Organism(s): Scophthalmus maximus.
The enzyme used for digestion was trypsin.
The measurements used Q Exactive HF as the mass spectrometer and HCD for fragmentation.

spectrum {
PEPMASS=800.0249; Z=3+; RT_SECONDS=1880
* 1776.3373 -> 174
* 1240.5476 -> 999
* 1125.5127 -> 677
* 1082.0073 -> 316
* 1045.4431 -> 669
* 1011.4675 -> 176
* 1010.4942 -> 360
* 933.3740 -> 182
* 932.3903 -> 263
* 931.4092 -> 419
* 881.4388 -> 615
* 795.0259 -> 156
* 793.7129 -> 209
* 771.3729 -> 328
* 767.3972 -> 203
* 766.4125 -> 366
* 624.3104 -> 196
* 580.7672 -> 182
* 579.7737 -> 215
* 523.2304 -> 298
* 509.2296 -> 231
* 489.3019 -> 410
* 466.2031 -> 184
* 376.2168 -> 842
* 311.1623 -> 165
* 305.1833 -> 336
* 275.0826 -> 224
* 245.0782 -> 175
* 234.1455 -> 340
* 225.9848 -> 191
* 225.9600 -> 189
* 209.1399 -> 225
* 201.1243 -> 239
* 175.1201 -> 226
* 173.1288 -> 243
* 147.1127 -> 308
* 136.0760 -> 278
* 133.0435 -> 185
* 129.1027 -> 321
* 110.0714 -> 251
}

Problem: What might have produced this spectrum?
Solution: LSTAHNFC[Carbamidomethyl]NLDDEDNYIAASK
Confidence in the match: high
Alternatives: nothing close

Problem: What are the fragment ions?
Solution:
mz,ion
110.0714,immonium H
129.1027,y1-H2O
133.0435,immonium C(cam)
136.0760,immonium Y
147.1127,y1
173.1288,a2
201.1243,b2
234.1455,y2
245.0782,int DE
275.0826,int C[Carbamidomethyl]N
305.1833,y3
376.2168,y4
466.2031,b8^2+
489.3019,y5
523.2304,b9^2+
579.7737,b10^2+
624.3104,b6
766.4125,y7
771.3729,b7
881.4388,y8
931.4092,b8
1010.4942,y9
1045.4431,b9
1125.5127,y10
1240.5476,y11

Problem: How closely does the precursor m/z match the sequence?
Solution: The calculated m/z comes out at 800.0254, for an error of -0.6 ppm.

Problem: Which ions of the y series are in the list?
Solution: y1, y2, y3, y4, y5, y7, y8, y9, y10 and y11.